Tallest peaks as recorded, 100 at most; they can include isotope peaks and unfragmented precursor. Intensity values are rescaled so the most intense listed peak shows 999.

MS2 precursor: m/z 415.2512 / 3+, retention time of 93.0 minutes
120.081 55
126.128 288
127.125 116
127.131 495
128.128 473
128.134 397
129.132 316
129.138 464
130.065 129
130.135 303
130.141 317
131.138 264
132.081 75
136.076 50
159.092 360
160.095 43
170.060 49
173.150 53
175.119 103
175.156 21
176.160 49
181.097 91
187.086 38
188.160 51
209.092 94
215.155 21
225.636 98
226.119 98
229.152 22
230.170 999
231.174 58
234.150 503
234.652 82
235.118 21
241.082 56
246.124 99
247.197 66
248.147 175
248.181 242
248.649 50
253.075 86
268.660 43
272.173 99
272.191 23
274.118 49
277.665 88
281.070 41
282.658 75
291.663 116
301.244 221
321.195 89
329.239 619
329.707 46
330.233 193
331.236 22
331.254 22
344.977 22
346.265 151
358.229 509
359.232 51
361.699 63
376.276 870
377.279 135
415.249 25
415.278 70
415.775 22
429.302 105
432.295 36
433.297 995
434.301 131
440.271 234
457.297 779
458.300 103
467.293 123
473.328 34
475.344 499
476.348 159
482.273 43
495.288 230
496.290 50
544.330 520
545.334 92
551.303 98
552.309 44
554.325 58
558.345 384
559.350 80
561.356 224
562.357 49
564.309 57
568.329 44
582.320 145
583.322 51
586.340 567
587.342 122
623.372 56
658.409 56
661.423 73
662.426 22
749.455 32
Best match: [+229.1629]-VQEPQGK[+229.1629] - very strong
Mods: a TMT 6/10/11-plex tag on the N-terminus and a TMT 6/10/11-plex tag on K7
Elemental formula: C49[13C]8H96N12[15N]2O16
Theoretical neutral mass: 1242.7338 Da
Error: -1.6 ppm
Matched intensity: 64%
From protein: Vitamin K epoxide reductase complex subunit 1 (VKORC1, Q9BQB6)
Residues: 153-159
Precursor neutral mass: 1242.732 Da
Order taken from the database: none
Identified fragments: 376.276 y1; 433.297 y2; 561.356 y3; 658.409 y4; 329.707 y4²⁺; 329.239 b1; 457.297 b2; 586.340 b3; 544.330 y3-NH3; 321.195 y4-NH3²⁺; 440.271 b2-NH3; 568.329 b3-H2O; 301.244 a1; 429.302 a2; 558.345 a3; 415.249 precursor³⁺; 226.119 internal PQ; 230.170 whole tag; 126.128 tag reporter; 127.125 tag reporter; 127.131 tag reporter; 128.128 tag reporter; 128.134 tag reporter; 129.132 tag reporter; 129.138 tag reporter; 130.135 tag reporter; 130.141 tag reporter; 131.138 tag reporter; 231.174 whole tag 13C; 377.279 y1 13C; 434.301 y2 13C; 458.300 b2 13C; 545.334 y3-NH3 13C; 559.350 a3 13C; 562.357 y3 13C; 587.342 b3 13C

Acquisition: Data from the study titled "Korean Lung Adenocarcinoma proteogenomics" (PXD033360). The sample originates from Homo sapiens. The digest was prepared with trypsin. Mass spectrometer: Q Exactive. Fragmentation method: HCD.